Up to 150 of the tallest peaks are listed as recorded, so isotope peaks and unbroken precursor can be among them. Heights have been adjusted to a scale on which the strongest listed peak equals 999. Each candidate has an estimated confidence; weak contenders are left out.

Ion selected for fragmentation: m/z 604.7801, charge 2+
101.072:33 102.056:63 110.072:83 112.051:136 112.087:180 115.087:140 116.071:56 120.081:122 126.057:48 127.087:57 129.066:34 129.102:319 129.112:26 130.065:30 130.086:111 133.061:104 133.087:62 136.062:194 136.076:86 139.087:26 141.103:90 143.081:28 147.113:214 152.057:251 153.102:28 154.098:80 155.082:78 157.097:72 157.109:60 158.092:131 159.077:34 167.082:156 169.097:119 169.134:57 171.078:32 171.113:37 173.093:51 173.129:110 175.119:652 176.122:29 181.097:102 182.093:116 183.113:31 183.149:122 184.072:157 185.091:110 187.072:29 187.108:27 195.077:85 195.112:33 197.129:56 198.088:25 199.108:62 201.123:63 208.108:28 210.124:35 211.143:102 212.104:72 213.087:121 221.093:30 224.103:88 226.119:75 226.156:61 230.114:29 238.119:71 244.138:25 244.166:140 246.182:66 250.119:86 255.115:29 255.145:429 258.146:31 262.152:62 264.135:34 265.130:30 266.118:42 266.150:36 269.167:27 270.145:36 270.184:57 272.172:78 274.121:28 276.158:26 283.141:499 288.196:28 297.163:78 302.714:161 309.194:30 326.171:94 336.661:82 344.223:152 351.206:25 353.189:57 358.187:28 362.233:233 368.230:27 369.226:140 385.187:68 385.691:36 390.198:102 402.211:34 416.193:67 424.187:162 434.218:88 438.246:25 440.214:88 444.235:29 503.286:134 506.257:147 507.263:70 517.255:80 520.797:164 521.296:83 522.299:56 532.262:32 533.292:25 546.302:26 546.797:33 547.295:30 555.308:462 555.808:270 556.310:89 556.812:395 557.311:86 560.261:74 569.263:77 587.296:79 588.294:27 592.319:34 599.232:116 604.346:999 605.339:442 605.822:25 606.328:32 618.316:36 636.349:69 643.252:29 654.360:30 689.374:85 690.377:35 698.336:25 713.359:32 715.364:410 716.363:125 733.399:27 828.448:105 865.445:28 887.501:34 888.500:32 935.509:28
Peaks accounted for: 283.141 b3-98, 715.364 y6, 129.102 y1-18, 147.113 y1, 184.072 b2-98, 503.286 y4, 716.363 y6 isotope, 130.086 y1-17, 828.448 y7, 390.198 y3, 102.056 immonium E, 618.316 y5, 258.146 y2-18, 358.187 y6(2+), 276.158 y2, 698.336 y6-17
Leading candidate: NS[Phospho]VIPDLNEK
Assignment confidence: 0.99
Calculated monoisotopic mass: 1207.5486 Da
Precursor error: -2.4 ppm
Share of listed intensity explained: 16%
Bonds covered: 7 of 9
Residues the ladder does not order: N1-V3

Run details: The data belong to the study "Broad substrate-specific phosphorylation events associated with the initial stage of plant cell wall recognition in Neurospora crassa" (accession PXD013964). Origin (species): Neurospora crassa. Sample conditions: strain: FGSC 2489; genotype: wild type; medium: Vogel's salts, pre-grown on 2% sucrose; treatment: cellobiose; dose: 0.5%; time: 2 minute; extract: IMAC phosphopeptide enrichment. Tandem mass spectra were obtained on Q Exactive.